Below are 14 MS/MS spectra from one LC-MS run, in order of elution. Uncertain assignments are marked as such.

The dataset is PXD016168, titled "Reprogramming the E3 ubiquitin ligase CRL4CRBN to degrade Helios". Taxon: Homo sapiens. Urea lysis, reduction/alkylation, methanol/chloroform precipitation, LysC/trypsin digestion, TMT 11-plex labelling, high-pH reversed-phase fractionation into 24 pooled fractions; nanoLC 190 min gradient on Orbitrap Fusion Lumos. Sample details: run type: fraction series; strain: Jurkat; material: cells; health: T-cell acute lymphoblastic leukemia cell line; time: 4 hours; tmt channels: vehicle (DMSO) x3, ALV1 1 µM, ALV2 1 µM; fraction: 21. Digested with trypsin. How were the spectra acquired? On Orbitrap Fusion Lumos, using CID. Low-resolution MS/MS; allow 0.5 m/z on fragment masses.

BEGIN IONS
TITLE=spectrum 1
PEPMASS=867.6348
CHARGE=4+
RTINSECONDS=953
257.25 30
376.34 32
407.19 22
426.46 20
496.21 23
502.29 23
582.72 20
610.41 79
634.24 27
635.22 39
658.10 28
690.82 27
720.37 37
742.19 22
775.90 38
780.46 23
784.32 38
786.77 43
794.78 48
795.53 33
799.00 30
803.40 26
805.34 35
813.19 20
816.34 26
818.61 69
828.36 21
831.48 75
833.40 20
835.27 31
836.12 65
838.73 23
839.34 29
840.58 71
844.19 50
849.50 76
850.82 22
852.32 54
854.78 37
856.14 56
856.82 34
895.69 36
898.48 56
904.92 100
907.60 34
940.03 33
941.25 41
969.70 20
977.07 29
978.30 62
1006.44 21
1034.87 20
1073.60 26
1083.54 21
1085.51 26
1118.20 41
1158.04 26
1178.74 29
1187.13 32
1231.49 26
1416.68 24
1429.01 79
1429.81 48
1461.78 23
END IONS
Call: no reliable match

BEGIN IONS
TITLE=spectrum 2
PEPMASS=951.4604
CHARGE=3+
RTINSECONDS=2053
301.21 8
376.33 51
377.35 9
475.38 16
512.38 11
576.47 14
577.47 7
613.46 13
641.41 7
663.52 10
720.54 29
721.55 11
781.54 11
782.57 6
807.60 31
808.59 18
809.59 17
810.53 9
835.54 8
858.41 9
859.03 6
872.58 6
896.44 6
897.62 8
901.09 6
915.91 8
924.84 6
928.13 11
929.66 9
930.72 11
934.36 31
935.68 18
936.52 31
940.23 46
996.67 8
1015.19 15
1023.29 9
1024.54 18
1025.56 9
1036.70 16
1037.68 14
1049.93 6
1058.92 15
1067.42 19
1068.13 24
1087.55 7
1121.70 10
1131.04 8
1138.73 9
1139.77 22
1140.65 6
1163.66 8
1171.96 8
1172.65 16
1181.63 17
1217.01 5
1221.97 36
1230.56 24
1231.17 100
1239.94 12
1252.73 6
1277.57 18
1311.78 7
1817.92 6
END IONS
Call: (+229.16)-APNTPAS(+27.99)GANGDGSM(+15.99)SQTQSGSTVK(+229.16)
Estimated confidence: 0.50
Also possible: (+229.16)-APNT(+27.99)PASGANGDGSM(+15.99)SQTQSGSTVK(+229.16) [0.30]; other [0.20]
The doubt is over which residue is modified.
Peak identities (first sequence): y1 376.33; y6 807.60; b8-NH3 936.52; y5 720.54; b20++ 1067.42; b9 1024.54; y6 iso1 808.59; y7 935.68; y2 475.38; y8 1036.70; y3 576.47; b4 613.46; y5 iso1 721.55; b3 512.38; b6 781.54; b10-NH3 1121.70; y4 663.52; y1 iso1 377.35; b9 iso1 1025.56; b10 1138.73; y15++ 858.41; b1 301.21; a9 996.67; y3 iso1 577.47; b7 896.44; b6 iso1 782.57

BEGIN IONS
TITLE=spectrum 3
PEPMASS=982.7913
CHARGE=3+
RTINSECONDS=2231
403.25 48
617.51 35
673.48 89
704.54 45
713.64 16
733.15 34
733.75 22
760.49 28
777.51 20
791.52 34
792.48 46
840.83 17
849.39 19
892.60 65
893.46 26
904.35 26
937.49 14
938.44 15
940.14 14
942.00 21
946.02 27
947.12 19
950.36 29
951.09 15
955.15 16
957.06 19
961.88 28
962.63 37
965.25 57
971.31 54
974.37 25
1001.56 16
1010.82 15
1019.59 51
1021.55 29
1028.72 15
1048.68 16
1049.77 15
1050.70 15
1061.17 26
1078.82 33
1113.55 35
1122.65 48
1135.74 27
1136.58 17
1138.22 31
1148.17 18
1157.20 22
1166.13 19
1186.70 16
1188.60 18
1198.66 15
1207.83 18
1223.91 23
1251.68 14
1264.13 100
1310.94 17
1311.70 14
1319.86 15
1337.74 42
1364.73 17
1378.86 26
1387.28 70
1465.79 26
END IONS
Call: (+229.16)-NETVSSN(+0.98)SSNNTGNSTTETSSTLEVR
Estimated confidence: 0.40
Also possible: (+229.16)-NETVSSNSSNN(+0.98)TGNSTTETSSTLEVR [0.25]; (+229.16)-NETVSSNSSN(+0.98)NTGNSTTETSSTLEVR [0.10]; (+229.16)-NETVSSNSSNNTGN(+0.98)STTETSSTLEVR [0.10]
The doubt is over which residue is modified.
Peak identities (first sequence): b4 673.48; y8 892.60; y10 1122.65; y3 403.25; y6 704.54; b7 962.63; y5 617.51; y7 791.52; b19++ 1078.82; y9 or a8 1021.55; b5 760.49; y8 iso1 893.46; b12 1465.79; y16++ 849.39; b11 1364.73

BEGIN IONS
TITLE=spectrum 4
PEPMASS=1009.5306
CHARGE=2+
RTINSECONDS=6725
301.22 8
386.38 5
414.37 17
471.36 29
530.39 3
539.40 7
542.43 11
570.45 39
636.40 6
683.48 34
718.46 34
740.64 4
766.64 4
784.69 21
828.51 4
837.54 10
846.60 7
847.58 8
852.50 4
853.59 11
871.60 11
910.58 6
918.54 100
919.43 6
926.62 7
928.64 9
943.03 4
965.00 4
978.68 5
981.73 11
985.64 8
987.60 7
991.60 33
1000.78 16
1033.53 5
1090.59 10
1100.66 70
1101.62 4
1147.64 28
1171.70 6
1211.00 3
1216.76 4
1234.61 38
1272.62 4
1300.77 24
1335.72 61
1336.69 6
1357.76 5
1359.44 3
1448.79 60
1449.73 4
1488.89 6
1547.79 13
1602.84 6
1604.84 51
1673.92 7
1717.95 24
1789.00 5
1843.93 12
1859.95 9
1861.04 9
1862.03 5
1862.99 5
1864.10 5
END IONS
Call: (+229.16)-AIGVLTSGGDAQ(+0.98)GMNAAVR
Estimated confidence: 0.99
Also possible: nothing close
Peak identities: y9 918.54; b10 1100.66; y14 1335.72; y15 1448.79; y17 1604.84; b4 570.45; y13 1234.61; b5 683.48; y7 718.46; b3 471.36; y12 1147.64; b12 1300.77; y18 1717.95; b6 784.69; b2 414.37; precursor-H2O++ 1000.78; y16 1547.79; b18 1843.93; b7-H2O 853.59; b7 871.60; a4 542.43; y11 1090.59; b8 928.64; b1 301.22; y8 847.58; b9 985.64; b16 1673.92; b11 1171.70; b14 1488.89; y9 iso1 919.43; b8-H2O 910.58; y14 iso1 1336.69; b15 1602.84; a2 386.38; b13 1357.76; y10 1033.53; b6-H2O 766.64; b10 iso1 1101.62; y15 iso1 1449.73; y13-H2O 1216.76; y5 530.39

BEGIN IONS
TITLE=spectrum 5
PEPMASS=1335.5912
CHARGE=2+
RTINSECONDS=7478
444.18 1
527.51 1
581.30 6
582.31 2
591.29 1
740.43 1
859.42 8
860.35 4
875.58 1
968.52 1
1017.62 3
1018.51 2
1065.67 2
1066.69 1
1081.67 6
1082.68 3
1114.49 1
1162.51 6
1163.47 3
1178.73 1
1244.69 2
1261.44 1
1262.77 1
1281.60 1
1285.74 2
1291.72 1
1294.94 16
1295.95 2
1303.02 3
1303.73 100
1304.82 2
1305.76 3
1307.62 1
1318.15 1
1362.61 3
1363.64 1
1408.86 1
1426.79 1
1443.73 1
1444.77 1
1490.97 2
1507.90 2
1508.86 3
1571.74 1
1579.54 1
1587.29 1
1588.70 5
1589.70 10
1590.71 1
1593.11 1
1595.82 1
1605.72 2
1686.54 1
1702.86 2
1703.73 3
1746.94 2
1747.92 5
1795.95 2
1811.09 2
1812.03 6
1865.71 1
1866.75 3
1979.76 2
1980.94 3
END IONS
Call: (+229.16)-TIM(+15.99)VNYNPETVSTDYDMC(+57.02)DR isolated at M+1
Estimated confidence: 0.98
Also possible: nothing close
Peak identities: y6 859.42; y4 581.30; b7 1081.67; y9 1162.51; y13 1588.70; y6 iso1 860.35; b7 iso1 1082.68; y14 iso1 1703.73; y9 iso1 1163.47; y11 1362.61; y14 1702.86; b14 1811.09; b11 1507.90; y4 iso1 582.31; y11 iso1 1363.64

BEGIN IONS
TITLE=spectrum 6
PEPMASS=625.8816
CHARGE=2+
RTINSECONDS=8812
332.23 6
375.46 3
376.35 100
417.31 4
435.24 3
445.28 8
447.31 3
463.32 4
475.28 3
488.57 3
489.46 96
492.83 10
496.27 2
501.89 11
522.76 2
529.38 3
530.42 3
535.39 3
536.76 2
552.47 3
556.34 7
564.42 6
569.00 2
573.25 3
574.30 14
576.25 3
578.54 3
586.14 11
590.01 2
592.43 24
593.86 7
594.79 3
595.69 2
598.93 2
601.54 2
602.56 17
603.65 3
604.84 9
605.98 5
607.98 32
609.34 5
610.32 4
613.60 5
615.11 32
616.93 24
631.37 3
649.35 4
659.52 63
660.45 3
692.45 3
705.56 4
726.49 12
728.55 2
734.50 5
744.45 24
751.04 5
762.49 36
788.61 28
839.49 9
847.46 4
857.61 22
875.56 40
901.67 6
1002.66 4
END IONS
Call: FTTLEGLLK(+229.16)
Estimated confidence: 0.99
Also possible: nothing close
Peak identities: y1 376.35; y2 489.46; y4 659.52; b8 875.56; b7 762.49; y5 788.61; b7-H2O 744.45; precursor-H2O++ 616.93; b5 592.43; b8-H2O 857.61; y3 602.56; b5-H2O 574.30; y7++ 501.89; b4-H2O 445.28; b3-H2O 332.23; y6 901.67; a5 564.42; a7 734.50; b6 649.35; b4 463.32; y7 1002.66; y4 iso1 660.45; b6-H2O 631.37; y3 iso1 603.65; y8++ 552.47

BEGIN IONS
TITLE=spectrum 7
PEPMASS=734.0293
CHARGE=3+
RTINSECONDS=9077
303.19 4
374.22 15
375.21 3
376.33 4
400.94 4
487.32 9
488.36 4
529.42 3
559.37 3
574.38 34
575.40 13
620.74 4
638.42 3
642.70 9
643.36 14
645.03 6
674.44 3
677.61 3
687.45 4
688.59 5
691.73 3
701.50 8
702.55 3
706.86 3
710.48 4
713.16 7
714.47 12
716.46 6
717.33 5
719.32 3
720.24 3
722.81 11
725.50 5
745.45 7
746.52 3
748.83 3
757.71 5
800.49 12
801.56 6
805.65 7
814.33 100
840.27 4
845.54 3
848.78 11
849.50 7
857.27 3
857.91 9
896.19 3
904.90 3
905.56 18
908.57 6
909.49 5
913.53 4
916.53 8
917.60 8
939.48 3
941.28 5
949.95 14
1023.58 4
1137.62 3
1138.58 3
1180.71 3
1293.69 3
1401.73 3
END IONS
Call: (+229.16)-TS(+27.99)IDAYDNFDNISLAQR
Estimated confidence: 0.50
Also possible: (+229.16)-T(+27.99)SIDAYDNFDNISLAQR [0.35]
The doubt is over which residue is modified.
Peak identities (first sequence): b12++ 814.33; y5 574.38; y3 374.22; b15++ 949.95; y5 iso1 575.40; y4 487.32; b9++ 642.70; y8 916.53; b5 745.45; b6 908.57; b7 1023.58; y6 687.45; y4 iso1 488.36; y2 303.19; b4 674.44; b5 iso1 746.52; b8 1137.62; y3 iso1 375.21; b3 559.37

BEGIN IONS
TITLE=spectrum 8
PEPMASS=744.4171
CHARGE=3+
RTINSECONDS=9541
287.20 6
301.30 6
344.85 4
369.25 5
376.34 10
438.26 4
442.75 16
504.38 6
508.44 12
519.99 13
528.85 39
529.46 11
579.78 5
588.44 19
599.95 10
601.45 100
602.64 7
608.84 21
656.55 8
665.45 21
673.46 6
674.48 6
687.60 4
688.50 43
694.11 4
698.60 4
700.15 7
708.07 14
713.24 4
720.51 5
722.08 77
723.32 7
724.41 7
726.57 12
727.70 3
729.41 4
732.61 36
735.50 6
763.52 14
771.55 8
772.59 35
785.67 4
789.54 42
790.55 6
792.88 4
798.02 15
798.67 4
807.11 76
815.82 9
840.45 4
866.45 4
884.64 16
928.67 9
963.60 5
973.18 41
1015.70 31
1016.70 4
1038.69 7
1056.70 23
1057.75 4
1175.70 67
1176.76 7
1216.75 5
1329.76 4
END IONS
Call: (+229.16)-VLSGANIMC(+57.02)PGLTSPGAK(+229.16)
Estimated confidence: 0.99
Also possible: nothing close
Termini: one end was not made by the enzyme
Peak identities: y4 601.45; b12++ 722.08; b14-H2O++ 807.11; b9 1175.70; y5 688.50; y6 789.54; y9++ 528.85; b13++ 772.59; b8 1015.70; y9 1056.70; y10++ 608.84; b11++ or y11-H2O++ 665.45; b9++ 588.44; b7 884.64; b13-H2O++ 763.52; y9-H2O++ 519.99; b8++ 508.44; b3 529.46; y1 376.34; y10-H2O++ 599.95; b17++ 928.67; b14++ 815.82; b11-H2O++ 656.55; b9 iso1 1176.76; y9-H2O 1038.69; y4 iso1 602.64; y3 504.38; y6 iso1 790.55; y10 1216.75; b11 1329.76; b8 iso1 1016.70; y9 iso1 1057.75; y5++ 344.85

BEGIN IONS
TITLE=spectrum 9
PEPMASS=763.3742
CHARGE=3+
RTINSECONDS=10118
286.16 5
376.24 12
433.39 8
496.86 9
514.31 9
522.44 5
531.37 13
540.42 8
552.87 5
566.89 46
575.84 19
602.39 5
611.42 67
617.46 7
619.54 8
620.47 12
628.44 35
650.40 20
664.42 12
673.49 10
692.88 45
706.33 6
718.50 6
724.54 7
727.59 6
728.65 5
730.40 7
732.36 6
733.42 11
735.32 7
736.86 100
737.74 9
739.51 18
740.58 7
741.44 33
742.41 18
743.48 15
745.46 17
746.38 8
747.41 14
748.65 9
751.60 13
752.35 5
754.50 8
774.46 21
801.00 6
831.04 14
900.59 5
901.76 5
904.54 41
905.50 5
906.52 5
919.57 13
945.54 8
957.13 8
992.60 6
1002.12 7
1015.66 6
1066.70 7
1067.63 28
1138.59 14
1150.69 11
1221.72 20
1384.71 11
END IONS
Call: (+229.16)-EYQLNDSAAYYLNDLE(-18.01)R
Estimated confidence: 0.80
Also possible: other [0.20]
Peak identities: b9++ 611.42; b8-H2O++ 566.89; b10++ 692.88; y7 904.54; y5 628.44; y6 741.44; y8 1067.63; b11++ 774.46; b3 650.40; b9 1221.72; b8++ 575.84; y6 iso1 742.41; b4-H2O 745.46; b12++ 831.04; y9 1138.59; b8 1150.69; b10 1384.71; b6++ 496.86; y4 514.31; y13-H2O++ 754.50; b14++ 945.54; b7++ 540.42; b4-H2O iso1 746.38; y6-NH3 724.54; b15++ 1002.12; b6 992.60; y12++ 706.33; b9-H2O++ 602.39; y7 iso1 905.50; b2 522.44; y2 286.16

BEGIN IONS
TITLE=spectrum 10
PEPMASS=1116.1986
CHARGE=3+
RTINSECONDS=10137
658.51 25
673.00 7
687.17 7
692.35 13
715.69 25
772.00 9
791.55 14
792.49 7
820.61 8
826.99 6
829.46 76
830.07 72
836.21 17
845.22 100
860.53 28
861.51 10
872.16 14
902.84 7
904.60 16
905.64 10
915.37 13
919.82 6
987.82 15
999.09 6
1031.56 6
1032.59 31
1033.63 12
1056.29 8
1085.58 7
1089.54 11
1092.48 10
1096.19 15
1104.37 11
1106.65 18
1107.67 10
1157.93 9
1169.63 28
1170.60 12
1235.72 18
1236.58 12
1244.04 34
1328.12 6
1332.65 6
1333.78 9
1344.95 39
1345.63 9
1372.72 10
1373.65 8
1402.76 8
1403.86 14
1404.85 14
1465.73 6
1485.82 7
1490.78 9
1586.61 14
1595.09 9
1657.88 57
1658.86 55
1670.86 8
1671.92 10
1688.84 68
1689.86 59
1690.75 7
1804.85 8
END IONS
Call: none found

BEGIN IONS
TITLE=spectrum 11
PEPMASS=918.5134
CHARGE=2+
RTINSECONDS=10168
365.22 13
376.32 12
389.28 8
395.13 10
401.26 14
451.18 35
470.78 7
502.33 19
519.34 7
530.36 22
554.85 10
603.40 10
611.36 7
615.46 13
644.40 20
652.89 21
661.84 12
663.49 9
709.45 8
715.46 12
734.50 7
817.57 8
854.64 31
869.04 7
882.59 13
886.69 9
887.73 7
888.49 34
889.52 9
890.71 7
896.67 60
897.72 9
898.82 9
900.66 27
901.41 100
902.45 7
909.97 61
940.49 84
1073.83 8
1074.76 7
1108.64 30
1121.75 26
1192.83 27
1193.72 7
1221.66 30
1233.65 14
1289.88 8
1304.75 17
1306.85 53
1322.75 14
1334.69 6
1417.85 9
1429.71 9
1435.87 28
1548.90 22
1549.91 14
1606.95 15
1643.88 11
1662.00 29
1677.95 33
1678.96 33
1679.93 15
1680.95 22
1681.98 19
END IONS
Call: (+229.16)-GNENAN(-17.03)GAPAITLLIR
Estimated confidence: 0.70
Also possible: other [0.30]
Peak identities: b8 940.49; precursor-H2O++ 909.97; y8 896.67; y13 1306.85; b10 1108.64; b11 1221.66; b15 1662.00; y14 1435.87; y12 1192.83; y11 1121.75; b3 530.36; b14 1548.90; b4 644.40; a3 502.33; b12-H2O 1304.75; b2 or y3 401.26; b12 1322.75; y15 1549.91; y5 615.46; b5 715.46; b15-H2O 1643.88; b13-H2O or y14-H2O 1417.85; y8 iso1 897.72; y13-NH3 1289.88; y14-H2O++ 709.45

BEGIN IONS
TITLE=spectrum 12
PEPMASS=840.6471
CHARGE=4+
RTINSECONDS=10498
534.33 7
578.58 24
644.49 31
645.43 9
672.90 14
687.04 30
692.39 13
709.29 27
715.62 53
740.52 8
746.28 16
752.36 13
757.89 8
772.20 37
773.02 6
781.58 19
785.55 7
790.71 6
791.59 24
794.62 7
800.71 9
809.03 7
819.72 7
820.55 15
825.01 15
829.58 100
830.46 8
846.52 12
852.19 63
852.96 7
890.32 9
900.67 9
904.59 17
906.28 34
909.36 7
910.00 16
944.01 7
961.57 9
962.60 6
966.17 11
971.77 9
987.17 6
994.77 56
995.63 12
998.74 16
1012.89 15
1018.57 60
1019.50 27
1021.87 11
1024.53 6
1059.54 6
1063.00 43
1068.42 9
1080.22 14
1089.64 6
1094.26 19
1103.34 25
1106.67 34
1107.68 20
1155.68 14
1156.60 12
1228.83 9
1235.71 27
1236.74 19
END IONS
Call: (+229.16)-FWEVISDEHGIDPTGT(+27.99)YHGDSDLQLDR
Estimated confidence: 0.55
Also possible: (+229.16)-FWEVISDEHGIDPT(+27.99)GTYHGDSDLQLDR [0.35]; other [0.10]
The doubt is over which residue is modified.
Peak identities (first sequence): b12++ 829.58; y15++ 852.19; y9 1018.57; y18++ 994.77; b10++ 715.62; y19++ 1063.00; b11++ 772.20; b22+++ 906.28; b7 1106.67; y5 644.49; b9++ 687.04; y9 iso1 1019.50; b8 1235.71; b17++ 1103.34; b4 791.59; y10++ 578.58; b7 iso1 1107.68; b8 iso1 1236.74; b17-H2O++ 1094.26; b5 904.59; y10 1155.68; b3 692.39; y10 iso1 1156.60; y7 846.52; b16++ 1021.87; y17++ 966.17; y8 961.57; y5 iso1 645.43; y22++ 1228.83; y16++ 909.36; y8 iso1 962.60

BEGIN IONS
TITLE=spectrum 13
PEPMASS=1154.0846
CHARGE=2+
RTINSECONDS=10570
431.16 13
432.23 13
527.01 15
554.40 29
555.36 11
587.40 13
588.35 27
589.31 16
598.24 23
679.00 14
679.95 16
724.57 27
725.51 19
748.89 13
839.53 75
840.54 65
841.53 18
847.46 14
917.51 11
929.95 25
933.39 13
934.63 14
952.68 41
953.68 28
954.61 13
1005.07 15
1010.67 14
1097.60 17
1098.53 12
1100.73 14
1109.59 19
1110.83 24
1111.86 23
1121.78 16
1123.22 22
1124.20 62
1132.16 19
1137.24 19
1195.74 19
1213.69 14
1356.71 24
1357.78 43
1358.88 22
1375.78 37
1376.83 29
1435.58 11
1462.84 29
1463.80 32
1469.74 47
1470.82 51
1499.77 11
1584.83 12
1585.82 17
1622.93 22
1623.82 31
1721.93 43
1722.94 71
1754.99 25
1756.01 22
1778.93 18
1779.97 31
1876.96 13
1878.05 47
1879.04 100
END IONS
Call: (+229.16)-GPAVGIDLGTTYSC(+57.02)VGVFQH
Estimated confidence: 0.70
Also possible: other [0.30]
Peak identities: b7 839.53; b8 952.68; b4 554.40; b8 iso1 953.68; b6 724.57; b10 1110.83; b8-H2O 934.63; y8 933.39; y5 587.40; b17 1876.96; y3 431.16; b4 iso1 555.36

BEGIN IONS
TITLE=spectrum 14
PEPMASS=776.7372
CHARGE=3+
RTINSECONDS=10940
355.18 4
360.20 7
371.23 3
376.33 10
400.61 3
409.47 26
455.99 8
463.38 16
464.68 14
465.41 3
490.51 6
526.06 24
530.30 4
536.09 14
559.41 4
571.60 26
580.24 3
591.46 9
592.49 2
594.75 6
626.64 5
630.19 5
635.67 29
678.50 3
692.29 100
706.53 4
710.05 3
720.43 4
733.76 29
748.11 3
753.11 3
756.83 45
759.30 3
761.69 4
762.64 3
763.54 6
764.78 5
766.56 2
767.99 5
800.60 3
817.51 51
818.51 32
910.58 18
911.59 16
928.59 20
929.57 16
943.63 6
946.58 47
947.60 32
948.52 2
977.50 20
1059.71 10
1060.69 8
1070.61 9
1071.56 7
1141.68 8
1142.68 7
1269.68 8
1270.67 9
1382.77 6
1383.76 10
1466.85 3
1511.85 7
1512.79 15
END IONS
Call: (+229.16)-LTDFGFC(+57.02)AQIT(+27.99)PEQSK(+229.16)
Estimated confidence: 0.90
Also possible: nothing close
Peak identities: b10++ 692.29; y5 817.51; y6 946.58; b11++ 756.83; y6 iso1 947.60; y5 iso1 818.51; b9++ 635.67; y5++ 409.47; b8++ 571.60; y6-H2O 928.59; b6 910.58; y2 463.38; b7++ 536.09; y1 376.33; y7 1059.71; y3 591.46; b7 1070.61; y7 iso1 1060.69; b9 1269.68; b8 1141.68; b11 1511.85; b7 iso1 1071.56; b10 1382.77; b5 763.54; y9++ 630.19; b4 706.53; y4 720.43; b3 559.41; a4 678.50; y10++ 710.05; y5-NH3 800.60; y3 iso1 592.49